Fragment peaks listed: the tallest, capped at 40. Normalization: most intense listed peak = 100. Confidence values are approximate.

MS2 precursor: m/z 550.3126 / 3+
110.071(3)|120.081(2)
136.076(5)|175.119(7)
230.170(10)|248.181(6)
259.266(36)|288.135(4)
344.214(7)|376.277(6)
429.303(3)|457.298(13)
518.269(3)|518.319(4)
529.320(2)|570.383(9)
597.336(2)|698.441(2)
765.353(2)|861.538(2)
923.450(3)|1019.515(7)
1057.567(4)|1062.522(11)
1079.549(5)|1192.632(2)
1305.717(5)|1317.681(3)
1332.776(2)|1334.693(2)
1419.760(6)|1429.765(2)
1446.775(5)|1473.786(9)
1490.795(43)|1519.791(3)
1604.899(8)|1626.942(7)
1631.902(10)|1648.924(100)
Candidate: [TMT6plex]-NLIPTVIEQTNR plus a sodium ion in place of a proton (+21.982 Da), site not determined
Confidence: possible, 40%
Other candidates: nothing close
Observed mass: 1647.916 Da
Matched peaks: 1648.924 is prec, 457.298 is b2, 1062.522 is y9-NH3, 230.170 is tag ion, 570.383 is b3, 344.214 is b1, 175.119 is y1, 1305.717 is y11, 1079.549 is y9, 518.269 is y4, 429.303 is a2, 1192.632 is y10, 765.353 is y6-NH3

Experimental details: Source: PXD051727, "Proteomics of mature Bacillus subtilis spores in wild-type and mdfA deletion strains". Organism: Bacillus subtilis PY79. Experimental condition: strain: PY79; material: mature spores; extract: high pH reversed-phase peptide fraction; fraction: 5. Digestion was done with trypsin. For these measurements the instrument was Orbitrap Fusion.